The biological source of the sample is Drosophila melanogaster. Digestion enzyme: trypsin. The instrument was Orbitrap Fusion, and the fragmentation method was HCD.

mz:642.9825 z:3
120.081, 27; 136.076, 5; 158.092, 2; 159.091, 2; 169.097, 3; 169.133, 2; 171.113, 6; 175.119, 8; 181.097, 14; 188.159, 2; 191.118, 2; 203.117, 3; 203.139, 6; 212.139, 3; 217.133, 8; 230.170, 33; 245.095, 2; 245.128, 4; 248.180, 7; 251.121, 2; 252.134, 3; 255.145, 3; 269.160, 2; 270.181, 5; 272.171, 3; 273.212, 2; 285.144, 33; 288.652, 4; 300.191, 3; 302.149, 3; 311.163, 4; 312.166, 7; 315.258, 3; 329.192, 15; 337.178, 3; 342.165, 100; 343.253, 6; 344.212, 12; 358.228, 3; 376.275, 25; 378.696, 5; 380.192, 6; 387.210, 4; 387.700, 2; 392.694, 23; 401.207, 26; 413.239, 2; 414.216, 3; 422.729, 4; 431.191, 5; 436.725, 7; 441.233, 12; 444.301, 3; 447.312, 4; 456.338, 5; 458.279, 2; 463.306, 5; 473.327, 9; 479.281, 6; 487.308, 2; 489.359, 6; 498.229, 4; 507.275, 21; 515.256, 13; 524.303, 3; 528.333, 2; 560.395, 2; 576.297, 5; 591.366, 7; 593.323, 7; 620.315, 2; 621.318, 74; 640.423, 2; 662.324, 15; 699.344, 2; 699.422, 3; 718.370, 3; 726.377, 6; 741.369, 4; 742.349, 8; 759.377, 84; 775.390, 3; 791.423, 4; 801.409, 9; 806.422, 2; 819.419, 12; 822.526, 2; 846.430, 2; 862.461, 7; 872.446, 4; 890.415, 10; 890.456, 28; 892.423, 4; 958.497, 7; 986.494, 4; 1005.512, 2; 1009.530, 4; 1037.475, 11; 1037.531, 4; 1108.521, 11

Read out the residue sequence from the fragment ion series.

Charge 3+ and m/z 642.9825 put the neutral mass of the precursor at 1925.926 Da.

y series read C-terminus first; origin at water plus a proton (19.018):
y1 175.119: +156.101 = R
y2 272.171: +97.052 = P
y3 329.192: +57.021 = G
y ion 515.256: +186.064 = perhaps W, or A + D, or E + G (order unknown)
y ion 662.324: +147.068 = F
y ion 759.377: +97.053 = P
y ion 890.415: +131.038 = M
y ion 1108.521: +218.106 = perhaps A + F (order unknown)
Subtracting the last y ion from MH+: 818.41 = an unresolved gap

b ions in order from the N-terminus, measured from a proton (1.007):
b1 344.212: +343.205 = N with the terminal +229.16
b2 507.275: +163.063 = Y
b3 621.318: +114.043 = N
b4 718.370: +97.052 = P
b5 819.419: +101.049 = T
b6 890.456: +71.037 = A
b7 1037.531: +147.075 = F

Together the steps give (tmt)-NYNPTAFMPF{186.064}GPR, with each open stretch written as its mass.

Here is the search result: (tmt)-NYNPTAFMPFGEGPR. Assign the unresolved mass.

- GE: calculated 186.064, observed 186.064
The peptide's calculated mass is 1925.930 Da.

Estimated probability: 99%
Ions assigned:
175.119  y(1)
272.171  y(2)
329.192  y(3)
515.256  y(5)
662.324  y(6)
759.377  y(7)
380.192  y(7)++
890.415  y(8)
1108.521  y(10)
344.212  b(1)
507.275  b(2)
621.318  b(3)
718.370  b(4)
819.419  b(5)
890.456  b(6)
1037.531  b(7)
158.092  y(1)-NH3
255.145  y(2)-NH3
312.166  y(3)-NH3
498.229  y(5)-NH3
741.369  y(7)-H2O
742.349  y(7)-NH3
801.409  b(5)-H2O
872.446  b(6)-H2O
479.281  a(2)
593.323  a(3)
791.423  a(5)
862.461  a(6)
1009.530  a(7)
217.133  int. PF-CO
245.128  int. PF
302.149  int. PFG
431.191  int. PFGE
120.081  imm. F
136.076  imm. Y
230.170  tag ion